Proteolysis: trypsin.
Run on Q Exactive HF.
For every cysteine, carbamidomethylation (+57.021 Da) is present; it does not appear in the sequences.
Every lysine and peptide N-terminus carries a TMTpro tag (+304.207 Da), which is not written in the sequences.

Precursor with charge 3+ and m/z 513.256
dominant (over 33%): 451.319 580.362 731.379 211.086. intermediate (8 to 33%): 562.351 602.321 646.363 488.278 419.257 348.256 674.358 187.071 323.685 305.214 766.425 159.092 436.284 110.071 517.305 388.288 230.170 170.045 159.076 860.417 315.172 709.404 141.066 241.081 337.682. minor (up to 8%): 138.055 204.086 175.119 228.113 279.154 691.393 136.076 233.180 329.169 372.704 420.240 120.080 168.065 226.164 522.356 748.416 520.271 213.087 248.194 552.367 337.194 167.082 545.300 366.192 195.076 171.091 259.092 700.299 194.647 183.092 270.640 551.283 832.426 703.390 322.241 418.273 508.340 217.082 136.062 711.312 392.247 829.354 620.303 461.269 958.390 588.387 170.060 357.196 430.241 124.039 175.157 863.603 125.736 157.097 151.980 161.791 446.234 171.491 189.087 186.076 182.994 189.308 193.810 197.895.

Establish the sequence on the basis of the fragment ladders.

The precursor ion (m/z 513.256, charge 3+) has a neutral mass of 1536.746 Da.

y series (read from the C-terminus; start 19.018, water plus a proton):
y1 451.319: +432.301 = K(+304.21)
y2 580.362: +129.043 = E
y3 709.404: +129.042 = E
y4 766.425: +57.021 = G
Going from the last y ion to the whole peptide (MH+): 771.33 = residues not identified by this step

b ladder, read from the N-terminal end, beginning with a proton (1.007):
b1 419.257: +418.250 = N with the terminal +304.21
b? 829.354: +410.097 = residues not identified by this step
b? 958.390: +129.036 = E
From: last b ion; to: whole peptide (MH+ - H2O); difference: 561.35 = a gap that may be E + K(+304.21) (this step gives no order)

Joining the ladders at b 419.257 and y 766.425: 353.08 = residues not identified by this step

So far the sequence reads N<gap 353.08>GEEK, with masses in place of the unread parts.

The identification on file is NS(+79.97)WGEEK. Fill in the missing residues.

353.08 Da is S(+79.97)W, whose residues add up to 353.078.
Its calculated mass is 1536.747 Da, and the precursor gives 1536.746.

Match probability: 0.99
Assigned peaks:
| m/z | ion |
|---|---|
| 159.08 | internal-GE-CO |
| 159.09 | immonium W |
| 187.07 | internal-GE |
| 226.16 | y1++ |
| 241.08 | internal-EE-H2O |
| 259.09 | internal-EE |
| 305.21 | intact tag |
| 419.26 | b1 |
| 451.32 | y1 |
| 488.28 | b2-H3PO4 |
| 562.35 | y2-H2O |
| 580.36 | y2 |
| 674.36 | b3-H3PO4 |
| 691.39 | y3-H2O |
| 709.40 | y3 |
| 731.38 | b4-H3PO4 |
| 748.42 | y4-H2O |
| 766.43 | y4 |
| 829.35 | b4 |
| 860.42 | b5-H3PO4 |
| 958.39 | b5 |